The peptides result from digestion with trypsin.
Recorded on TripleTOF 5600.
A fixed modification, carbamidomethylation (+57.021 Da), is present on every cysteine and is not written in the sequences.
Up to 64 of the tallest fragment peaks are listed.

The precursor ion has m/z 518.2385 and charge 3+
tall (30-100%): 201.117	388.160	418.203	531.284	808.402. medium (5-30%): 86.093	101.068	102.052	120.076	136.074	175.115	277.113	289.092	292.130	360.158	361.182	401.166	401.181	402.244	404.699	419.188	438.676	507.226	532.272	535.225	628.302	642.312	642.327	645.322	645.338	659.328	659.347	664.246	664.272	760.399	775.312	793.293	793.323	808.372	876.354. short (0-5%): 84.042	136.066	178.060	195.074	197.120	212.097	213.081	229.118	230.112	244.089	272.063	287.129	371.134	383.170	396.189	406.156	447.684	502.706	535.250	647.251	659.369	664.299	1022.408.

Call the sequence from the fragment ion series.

Charge 3+ and m/z 518.2385 put the neutral mass of the precursor at 1551.694 Da.

y series, read from the C-terminus, beginning at water plus a proton (19.018):
y1 175.115: +156.097 = R
y? 361.182: +186.067 = a gap that could be W, or A + D, or E + G
y? 418.203: +57.021 = G
y? 531.284: +113.081 = L/I
y? 659.347: +128.063 = Q
y? 760.399: +101.052 = T
Between the last y ion and the whole peptide (MH+): 792.30 = a gap, not read here

b series, N-terminal end first, starting from the mass of a proton (1.007):
b2 289.092: +288.085 = a gap that could be C(+57.02) + Q
b3 388.160: +99.068 = V
b4 535.225: +147.065 = F
b5 664.272: +129.047 = E
b6 793.323: +129.051 = E

These steps get as far as [288.085 Da]VFEETQLG[186.067 Da]R, leaving the gaps open. I and L are not distinguished.

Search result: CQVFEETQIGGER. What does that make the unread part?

C(+57.02)Q weighs 288.089, for the gap of 288.085.
GE weighs 186.064, for the gap of 186.067.
Whole peptide: calculated 1551.699 Da, measured 1551.694.

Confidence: confident, 99%
Fragment ions: L/I immonium = 86.093; y1+ = 175.115; int(TQ) = 230.112; int(GGE) = 244.089; b2-NH3+ = 272.063; y2-NH3+ = 287.129; b2+ = 289.092; y3+ = 361.182; b3-NH3+ = 371.134; b3+ = 388.160; y4-NH3+ = 401.181; int(FEE) = 406.156; y4+ = 418.203; y5+ = 531.284; b4+ = 535.225; y6-NH3+ = 642.327; b5-NH3+ = 647.251; y6+ = 659.347; b5+ = 664.272; y7+ = 760.399; b6-H2O+ = 775.312; b6+ = 793.323; b7-H2O+ = 876.354; b8+ = 1022.408